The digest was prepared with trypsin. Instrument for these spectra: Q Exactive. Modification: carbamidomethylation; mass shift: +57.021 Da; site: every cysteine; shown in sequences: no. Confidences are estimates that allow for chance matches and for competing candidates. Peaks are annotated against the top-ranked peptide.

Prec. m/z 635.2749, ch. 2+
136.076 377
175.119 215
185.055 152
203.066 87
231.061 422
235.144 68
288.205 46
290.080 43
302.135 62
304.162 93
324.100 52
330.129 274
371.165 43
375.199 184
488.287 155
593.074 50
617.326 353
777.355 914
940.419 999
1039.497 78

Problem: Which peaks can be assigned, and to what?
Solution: 136.08 -> imm Y; 175.12 -> y1; 203.07 -> a2; 231.06 -> b2; 290.08 -> int CE; 302.14 -> a3; 304.16 -> y2; 324.10 -> int YC; 330.13 -> b3; 375.20 -> y3; 488.29 -> y4; 617.33 -> y5; 777.36 -> y6; 940.42 -> y7; 1039.50 -> y8

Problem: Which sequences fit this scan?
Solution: DDVYCELAER
ID confidence: high